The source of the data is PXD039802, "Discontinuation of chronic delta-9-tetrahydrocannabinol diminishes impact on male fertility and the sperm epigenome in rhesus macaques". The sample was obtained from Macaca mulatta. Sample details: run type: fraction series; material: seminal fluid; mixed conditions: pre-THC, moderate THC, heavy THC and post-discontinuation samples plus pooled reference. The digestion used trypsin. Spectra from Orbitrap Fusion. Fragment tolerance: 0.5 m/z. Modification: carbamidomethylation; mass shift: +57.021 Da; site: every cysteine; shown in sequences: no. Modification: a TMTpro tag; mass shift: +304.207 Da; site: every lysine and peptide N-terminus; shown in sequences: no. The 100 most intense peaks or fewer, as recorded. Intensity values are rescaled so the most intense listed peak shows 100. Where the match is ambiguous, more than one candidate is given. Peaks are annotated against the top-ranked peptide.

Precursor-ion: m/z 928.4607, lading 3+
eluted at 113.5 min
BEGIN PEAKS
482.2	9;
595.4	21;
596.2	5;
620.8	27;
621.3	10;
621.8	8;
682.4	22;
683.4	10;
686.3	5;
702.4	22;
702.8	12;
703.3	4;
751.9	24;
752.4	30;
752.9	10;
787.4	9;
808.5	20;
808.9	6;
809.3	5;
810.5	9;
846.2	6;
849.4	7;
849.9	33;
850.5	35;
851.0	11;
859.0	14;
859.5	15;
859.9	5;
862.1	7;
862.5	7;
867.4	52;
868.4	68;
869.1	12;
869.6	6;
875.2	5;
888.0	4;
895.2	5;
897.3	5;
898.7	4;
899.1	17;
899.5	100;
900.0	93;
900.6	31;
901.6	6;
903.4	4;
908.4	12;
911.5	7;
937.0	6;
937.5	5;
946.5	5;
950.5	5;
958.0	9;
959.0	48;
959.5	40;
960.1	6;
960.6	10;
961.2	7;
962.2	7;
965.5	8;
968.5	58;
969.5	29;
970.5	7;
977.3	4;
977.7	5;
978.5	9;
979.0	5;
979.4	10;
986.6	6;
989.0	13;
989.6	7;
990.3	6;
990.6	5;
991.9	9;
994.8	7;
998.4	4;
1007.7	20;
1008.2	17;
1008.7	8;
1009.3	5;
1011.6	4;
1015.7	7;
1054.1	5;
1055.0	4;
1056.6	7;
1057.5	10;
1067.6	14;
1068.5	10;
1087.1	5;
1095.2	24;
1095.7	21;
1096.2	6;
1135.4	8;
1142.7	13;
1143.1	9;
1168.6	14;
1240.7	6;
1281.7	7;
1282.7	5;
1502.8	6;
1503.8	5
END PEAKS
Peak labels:
y3 +YHY: 482.2
y4 +L: 595.4
y5 +S: 682.4
y6 +Q: 810.5
y7 +G: 867.4
y8 +T: 968.5
y9 +V: 1067.6
y10 +T: 1168.6
y11 +L: 1281.7
b5: 850.5
b6 +E: 979.4
b8 +NF: 1240.7
b10 +YV: 1502.8
b10²⁺: 751.9
b11²⁺ +L: 808.5
b12²⁺ +T: 859.0
b14²⁺ +VT: 959.0
b17²⁺ +GQS: 1095.2
y7-H2O: 849.4
y17-H2O²⁺: 1008.2
b12-H2O²⁺: 849.9
b13-H2O²⁺: 899.5
b15-H2O²⁺: 978.5
b18-H2O²⁺: 1142.7
y4+i: 596.2
y5+i: 683.4
y8+i: 969.5
y9+i: 1068.5
y11+i: 1282.7
b10+i: 1503.8
Likeliest peptide: QSCAVENFYVLTVTGQSLYHY (confidence 99%)
Theoretical neutral mass: 2782.3597 Da
Share of listed intensity explained: 45%
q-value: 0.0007
Specificity: one end was not made by the enzyme
Order not fixed by the main ion series: Q1-V5, N7-F8, Y9-V10, Y19-Y21